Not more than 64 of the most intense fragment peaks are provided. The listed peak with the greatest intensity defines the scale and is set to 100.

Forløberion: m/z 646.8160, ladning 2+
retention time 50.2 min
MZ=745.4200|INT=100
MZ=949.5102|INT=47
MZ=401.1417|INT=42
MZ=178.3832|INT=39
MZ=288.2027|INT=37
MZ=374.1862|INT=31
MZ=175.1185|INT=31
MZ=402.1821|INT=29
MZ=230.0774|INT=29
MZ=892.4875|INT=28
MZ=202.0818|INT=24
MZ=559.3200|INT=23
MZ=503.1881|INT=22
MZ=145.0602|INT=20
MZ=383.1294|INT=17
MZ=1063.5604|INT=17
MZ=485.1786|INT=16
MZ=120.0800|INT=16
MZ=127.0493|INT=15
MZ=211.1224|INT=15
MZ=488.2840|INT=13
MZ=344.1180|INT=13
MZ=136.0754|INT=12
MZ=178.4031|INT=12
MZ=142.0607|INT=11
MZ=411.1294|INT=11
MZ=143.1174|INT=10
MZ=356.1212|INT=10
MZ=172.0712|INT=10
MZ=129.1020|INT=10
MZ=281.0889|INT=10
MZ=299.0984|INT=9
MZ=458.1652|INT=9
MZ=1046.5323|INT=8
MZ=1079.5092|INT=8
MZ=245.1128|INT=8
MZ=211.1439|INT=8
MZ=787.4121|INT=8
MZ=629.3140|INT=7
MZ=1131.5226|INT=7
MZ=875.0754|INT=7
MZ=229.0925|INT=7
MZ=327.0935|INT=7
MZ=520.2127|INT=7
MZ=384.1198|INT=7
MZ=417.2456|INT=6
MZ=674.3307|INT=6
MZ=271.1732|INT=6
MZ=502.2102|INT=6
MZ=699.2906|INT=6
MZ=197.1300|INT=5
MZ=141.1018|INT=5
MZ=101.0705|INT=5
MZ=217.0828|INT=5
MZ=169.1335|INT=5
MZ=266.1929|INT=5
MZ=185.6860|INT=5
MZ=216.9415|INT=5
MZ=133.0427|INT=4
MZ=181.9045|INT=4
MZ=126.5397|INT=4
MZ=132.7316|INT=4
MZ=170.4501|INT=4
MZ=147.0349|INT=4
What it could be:
#1 [+57.0215]-DGNGFVSAAELR [70%]
#2 another sequence or form [30%]
Observed mass: 1291.617 Da
Assigned peaks:
MZ=745.4200|INT=100 <y7>
MZ=949.5102|INT=47 <y9>
MZ=401.1417|INT=42 <b4>
MZ=178.3832|INT=39 <n/a>
MZ=288.2027|INT=37 <y2>
MZ=374.1862|INT=31 <n/a>
MZ=175.1185|INT=31 <y1>
MZ=402.1821|INT=29 <n/a>
MZ=230.0774|INT=29 <b2>
MZ=892.4875|INT=28 <y8>
MZ=202.0818|INT=24 <a2>
MZ=559.3200|INT=23 <y5>
MZ=503.1881|INT=22 <n/a>
MZ=145.0602|INT=20 <a1>
MZ=383.1294|INT=17 <b4-H2O>
MZ=1063.5604|INT=17 <y10>
MZ=485.1786|INT=16 <n/a>
MZ=120.0800|INT=16 <Imm-F>
MZ=127.0493|INT=15 <n/a>
MZ=211.1224|INT=15 <n/a>
MZ=488.2840|INT=13 <y4>
MZ=344.1180|INT=13 <b3>
MZ=136.0754|INT=12 <n/a>
MZ=178.4031|INT=12 <n/a>
MZ=142.0607|INT=11 <n/a>
MZ=411.1294|INT=11 <n/a>
MZ=143.1174|INT=10 <n/a>
MZ=356.1212|INT=10 <n/a>
MZ=172.0712|INT=10 <GN internal>
MZ=129.1020|INT=10 <n/a>
MZ=281.0889|INT=10 <n/a>
MZ=299.0984|INT=9 <n/a>
MZ=458.1652|INT=9 <n/a>
MZ=1046.5323|INT=8 <y10-NH3>
MZ=1079.5092|INT=8 <n/a>
MZ=245.1128|INT=8 <n/a>
MZ=211.1439|INT=8 <n/a>
MZ=787.4121|INT=8 <n/a>
MZ=629.3140|INT=7 <n/a>
MZ=1131.5226|INT=7 <n/a>
MZ=875.0754|INT=7 <n/a>
MZ=229.0925|INT=7 <GNG internal>
MZ=327.0935|INT=7 <b3-NH3>
MZ=520.2127|INT=7 <n/a>
MZ=384.1198|INT=7 <n/a>
MZ=417.2456|INT=6 <y3>
MZ=674.3307|INT=6 <n/a>
MZ=271.1732|INT=6 <y2-NH3>
MZ=502.2102|INT=6 <n/a>
MZ=699.2906|INT=6 <n/a>
MZ=197.1300|INT=5 <n/a>
MZ=141.1018|INT=5 <n/a>
MZ=101.0705|INT=5 <n/a>
MZ=217.0828|INT=5 <n/a>
MZ=169.1335|INT=5 <n/a>
MZ=266.1929|INT=5 <n/a>
MZ=185.6860|INT=5 <n/a>
MZ=216.9415|INT=5 <n/a>
MZ=133.0427|INT=4 <n/a>
MZ=181.9045|INT=4 <n/a>
MZ=126.5397|INT=4 <n/a>
MZ=132.7316|INT=4 <n/a>
MZ=170.4501|INT=4 <n/a>
MZ=147.0349|INT=4 <n/a>

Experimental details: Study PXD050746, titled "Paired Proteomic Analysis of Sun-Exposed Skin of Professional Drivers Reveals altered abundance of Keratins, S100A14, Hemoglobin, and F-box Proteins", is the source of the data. Origin (species): Homo sapiens. Conditions of this sample: material: facial skin (microdermabrasion sample). Protein cleavage by trypsin. Fragmentation: HCD; instrument: Orbitrap Fusion Lumos.